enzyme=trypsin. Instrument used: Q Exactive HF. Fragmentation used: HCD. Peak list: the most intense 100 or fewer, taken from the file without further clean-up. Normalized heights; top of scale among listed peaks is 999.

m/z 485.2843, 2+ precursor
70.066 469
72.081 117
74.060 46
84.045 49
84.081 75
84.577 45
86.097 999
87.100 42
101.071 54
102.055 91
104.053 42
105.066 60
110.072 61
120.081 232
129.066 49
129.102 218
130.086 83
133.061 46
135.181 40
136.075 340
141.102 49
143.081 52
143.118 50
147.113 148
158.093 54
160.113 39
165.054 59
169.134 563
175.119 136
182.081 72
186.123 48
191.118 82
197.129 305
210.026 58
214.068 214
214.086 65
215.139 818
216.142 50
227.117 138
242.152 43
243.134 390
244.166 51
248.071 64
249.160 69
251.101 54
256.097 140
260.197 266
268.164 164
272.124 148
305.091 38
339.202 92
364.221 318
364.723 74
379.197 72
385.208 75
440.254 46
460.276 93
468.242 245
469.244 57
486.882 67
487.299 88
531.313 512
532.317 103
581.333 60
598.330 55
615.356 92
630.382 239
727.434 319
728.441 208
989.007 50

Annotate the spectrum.
147.113: y1 +K, 260.197: y2 +L, 460.276: y4 +AE, 531.313: y5 +A, 630.382: y6 +V, 727.434: y7 +P, 364.221: y7(2+), 243.134: b2 +LE, 581.333: b6, 129.102: y1-18, 130.086: y1-17, 215.139: a2, 143.081: AA internal, 169.134: PV-28 internal, 197.129: PV internal, 242.152: VAA internal, 268.164: PVA internal, 272.124: AAE internal, 339.202: PVAA internal, 385.208: AAEL internal, 468.242: PVAAE internal, 70.066: imm(P), 72.081: imm(V), 84.045: imm(E-18), 84.081: imm(K-17), 86.097: imm(L/I), 102.055: imm(E), 87.100: imm(L/I) iso1, 216.142: a2 iso1, 364.723: y7(2+) iso1, 469.244: PVAAE internal iso1, 532.317: y5 iso1, 728.441: y7 iso1

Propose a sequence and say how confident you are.
LEPVAAELK
How sure: very high

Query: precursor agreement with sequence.
With a calculated m/z of 485.2844, the error comes to -0.2 ppm.

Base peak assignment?
The ion observed at m/z 86.097 is imm(L/I). It represents the immonium ion of leucine or isoleucine.

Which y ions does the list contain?
y1, y2, y4, y5, y6 and y7.

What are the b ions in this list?
b2 and b6.